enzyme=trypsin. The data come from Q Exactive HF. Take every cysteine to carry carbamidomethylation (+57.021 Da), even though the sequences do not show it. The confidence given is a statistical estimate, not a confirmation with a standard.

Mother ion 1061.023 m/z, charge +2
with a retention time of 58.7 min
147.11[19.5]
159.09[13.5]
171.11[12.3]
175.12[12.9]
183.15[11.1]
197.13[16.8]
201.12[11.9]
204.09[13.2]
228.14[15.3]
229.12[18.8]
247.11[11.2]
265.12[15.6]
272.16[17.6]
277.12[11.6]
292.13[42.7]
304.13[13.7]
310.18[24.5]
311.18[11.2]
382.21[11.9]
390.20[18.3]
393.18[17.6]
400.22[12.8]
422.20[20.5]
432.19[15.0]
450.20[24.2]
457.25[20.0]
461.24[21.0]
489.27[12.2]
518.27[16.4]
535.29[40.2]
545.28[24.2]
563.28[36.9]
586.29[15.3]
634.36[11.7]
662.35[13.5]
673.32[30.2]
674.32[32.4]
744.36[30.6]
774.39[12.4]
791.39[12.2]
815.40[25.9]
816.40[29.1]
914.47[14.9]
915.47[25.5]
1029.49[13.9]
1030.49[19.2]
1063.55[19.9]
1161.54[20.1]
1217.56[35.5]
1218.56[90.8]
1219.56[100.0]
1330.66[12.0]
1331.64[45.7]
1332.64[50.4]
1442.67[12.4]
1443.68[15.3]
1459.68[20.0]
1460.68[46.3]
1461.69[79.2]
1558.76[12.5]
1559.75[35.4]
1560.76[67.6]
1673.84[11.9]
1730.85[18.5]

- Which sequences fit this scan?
  AGYTGLVEIGMDVAASEFYK [99%]

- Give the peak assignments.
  [(147.11, "y1"), (272.16, "TGL internal"), (292.13, "b3"), (310.18, "y2"), (393.18, "b4"), (422.20, "a5"), (432.19, "b5-H2O"), (450.20, "b5"), (457.25, "y3"), (535.29, "a6"), (545.28, "b6-H2O"), (563.28, "b6"), (586.29, "y4"), (634.36, "a7"), (662.35, "b7"), (673.32, "y5"), (744.36, "y6"), (791.39, "b8"), (815.40, "y7"), (914.47, "y8"), (1029.49, "y9"), (1217.56, "y11"), (1330.66, "y12"), (1442.67, "y13-NH3"), (1443.68, "y13-NH3 iso1"), (1459.68, "y13"), (1558.76, "y14")]